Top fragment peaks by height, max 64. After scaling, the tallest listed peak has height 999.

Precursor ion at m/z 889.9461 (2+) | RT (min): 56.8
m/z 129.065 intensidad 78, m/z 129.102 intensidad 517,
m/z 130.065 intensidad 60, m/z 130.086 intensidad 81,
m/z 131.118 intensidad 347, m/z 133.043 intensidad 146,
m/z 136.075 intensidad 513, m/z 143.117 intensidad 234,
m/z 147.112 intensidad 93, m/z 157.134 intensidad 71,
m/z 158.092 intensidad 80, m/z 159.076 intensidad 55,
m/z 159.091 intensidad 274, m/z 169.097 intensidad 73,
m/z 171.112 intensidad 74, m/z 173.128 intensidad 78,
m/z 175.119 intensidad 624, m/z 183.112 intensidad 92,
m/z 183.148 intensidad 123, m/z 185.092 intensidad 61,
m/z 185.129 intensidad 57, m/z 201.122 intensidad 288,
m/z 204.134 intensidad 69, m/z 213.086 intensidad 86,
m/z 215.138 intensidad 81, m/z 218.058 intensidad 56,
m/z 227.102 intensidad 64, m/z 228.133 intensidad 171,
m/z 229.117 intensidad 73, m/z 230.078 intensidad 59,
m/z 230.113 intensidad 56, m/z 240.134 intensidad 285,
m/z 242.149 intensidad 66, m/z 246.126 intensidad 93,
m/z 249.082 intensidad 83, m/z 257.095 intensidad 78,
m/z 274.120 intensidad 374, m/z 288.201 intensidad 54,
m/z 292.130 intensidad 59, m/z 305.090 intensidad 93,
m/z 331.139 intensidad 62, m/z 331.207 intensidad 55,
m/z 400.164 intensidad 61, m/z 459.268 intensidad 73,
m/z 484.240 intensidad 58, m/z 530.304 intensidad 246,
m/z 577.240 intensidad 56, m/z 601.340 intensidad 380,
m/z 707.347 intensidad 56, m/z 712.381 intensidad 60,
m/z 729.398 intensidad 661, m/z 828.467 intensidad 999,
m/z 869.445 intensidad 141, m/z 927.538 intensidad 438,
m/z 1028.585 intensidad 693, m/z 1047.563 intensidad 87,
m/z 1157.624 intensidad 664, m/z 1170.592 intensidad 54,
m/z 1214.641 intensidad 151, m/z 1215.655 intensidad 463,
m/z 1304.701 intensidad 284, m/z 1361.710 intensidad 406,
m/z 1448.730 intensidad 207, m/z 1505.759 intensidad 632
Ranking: {"LC[Carbamidomethyl]GSGFETVVQAANGIR": "almost certain"}
Chemical formula: C75H123N23O25S; Calculated mass: 1777.8781 Da; Error: -0.3 ppm; Backbone bonds with an ion: 14 of 16; Protein's organism: Phaeodactylum tricornutum; Observed mass: 1777.878 Da; Stretches of unproven order: L1-C2, N14-G15
Fragment annotation:
m/z 129.065 intensidad 78 = ?, m/z 129.102 intensidad 517 = ?,
m/z 130.065 intensidad 60 = ?, m/z 130.086 intensidad 81 = ?,
m/z 131.118 intensidad 347 = ?, m/z 133.043 intensidad 146 = immonium C(cam),
m/z 136.075 intensidad 513 = ?, m/z 143.117 intensidad 234 = int GI-CO,
m/z 147.112 intensidad 93 = ?, m/z 157.134 intensidad 71 = ?,
m/z 158.092 intensidad 80 = y1-NH3, m/z 159.076 intensidad 55 = ?,
m/z 159.091 intensidad 274 = ?, m/z 169.097 intensidad 73 = ?,
m/z 171.112 intensidad 74 = int GI, m/z 173.128 intensidad 78 = int TV-CO,
m/z 175.119 intensidad 624 = y1, m/z 183.112 intensidad 92 = int TV-H2O,
m/z 183.148 intensidad 123 = ?, m/z 185.092 intensidad 61 = ?,
m/z 185.129 intensidad 57 = ?, m/z 201.122 intensidad 288 = int TV,
m/z 204.134 intensidad 69 = ?, m/z 213.086 intensidad 86 = ?,
m/z 215.138 intensidad 81 = ?, m/z 218.058 intensidad 56 = int C[Carbamidomethyl]G,
m/z 227.102 intensidad 64 = ?, m/z 228.133 intensidad 171 = int VQ,
m/z 229.117 intensidad 73 = ?, m/z 230.078 intensidad 59 = ?,
m/z 230.113 intensidad 56 = ?, m/z 240.134 intensidad 285 = ?,
m/z 242.149 intensidad 66 = ?, m/z 246.126 intensidad 93 = a2,
m/z 249.082 intensidad 83 = ?, m/z 257.095 intensidad 78 = ?,
m/z 274.120 intensidad 374 = b2, m/z 288.201 intensidad 54 = y2,
m/z 292.130 intensidad 59 = int SGF, m/z 305.090 intensidad 93 = int C[Carbamidomethyl]GS,
m/z 331.139 intensidad 62 = b3, m/z 331.207 intensidad 55 = ?,
m/z 400.164 intensidad 61 = b4-H2O, m/z 459.268 intensidad 73 = y4,
m/z 484.240 intensidad 58 = ?, m/z 530.304 intensidad 246 = y5,
m/z 577.240 intensidad 56 = ?, m/z 601.340 intensidad 380 = y6,
m/z 707.347 intensidad 56 = ?, m/z 712.381 intensidad 60 = y7-NH3,
m/z 729.398 intensidad 661 = y7, m/z 828.467 intensidad 999 = y8,
m/z 869.445 intensidad 141 = ?, m/z 927.538 intensidad 438 = y9,
m/z 1028.585 intensidad 693 = y10, m/z 1047.563 intensidad 87 = ?,
m/z 1157.624 intensidad 664 = y11, m/z 1170.592 intensidad 54 = ?,
m/z 1214.641 intensidad 151 = ?, m/z 1215.655 intensidad 463 = ?,
m/z 1304.701 intensidad 284 = y12, m/z 1361.710 intensidad 406 = y13,
m/z 1448.730 intensidad 207 = y14, m/z 1505.759 intensidad 632 = y15

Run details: This one is from Phaeodactylum tricornutum. Experimental condition: material: cells. Proteolysis was carried out with trypsin. For these measurements the instrument was Q Exactive Plus.